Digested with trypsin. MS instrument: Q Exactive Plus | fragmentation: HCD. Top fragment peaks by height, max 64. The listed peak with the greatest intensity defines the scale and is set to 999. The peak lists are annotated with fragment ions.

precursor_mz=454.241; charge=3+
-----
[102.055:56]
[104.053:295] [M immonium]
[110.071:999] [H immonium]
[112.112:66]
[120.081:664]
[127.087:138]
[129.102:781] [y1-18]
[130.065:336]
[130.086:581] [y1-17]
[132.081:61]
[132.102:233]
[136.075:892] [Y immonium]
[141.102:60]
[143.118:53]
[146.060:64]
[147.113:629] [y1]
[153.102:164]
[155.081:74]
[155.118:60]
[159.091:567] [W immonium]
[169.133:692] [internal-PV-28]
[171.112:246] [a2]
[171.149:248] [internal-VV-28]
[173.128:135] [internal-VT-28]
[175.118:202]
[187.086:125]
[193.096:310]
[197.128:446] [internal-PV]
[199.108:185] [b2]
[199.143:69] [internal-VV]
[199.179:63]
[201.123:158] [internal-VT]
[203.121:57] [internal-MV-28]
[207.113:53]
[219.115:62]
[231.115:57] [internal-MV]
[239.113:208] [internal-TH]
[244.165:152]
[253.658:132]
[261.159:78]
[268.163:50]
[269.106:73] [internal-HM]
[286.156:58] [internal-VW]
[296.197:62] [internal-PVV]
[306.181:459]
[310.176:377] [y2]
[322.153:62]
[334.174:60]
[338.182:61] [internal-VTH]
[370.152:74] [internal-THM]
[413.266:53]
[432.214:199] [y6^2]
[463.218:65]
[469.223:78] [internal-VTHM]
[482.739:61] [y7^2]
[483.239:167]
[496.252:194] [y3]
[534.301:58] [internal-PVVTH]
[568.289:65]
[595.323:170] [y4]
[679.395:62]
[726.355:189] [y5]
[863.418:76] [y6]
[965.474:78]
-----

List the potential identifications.
TPVVTHMVWYK
Conf.: 0.99

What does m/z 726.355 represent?
That peak, m/z 726.355, is y5: the last 5 residues (MVWYK), charge 1+.

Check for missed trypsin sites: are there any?
Zero.

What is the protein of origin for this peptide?
Insulinase family protein (F7D13_11100, A0ABX6EIF4, Methylocystis rosea), residues 45 to 55 (shared; other genes: 1).

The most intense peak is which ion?
At m/z 110.071 the ion is H immonium, which denotes the immonium ion of histidine.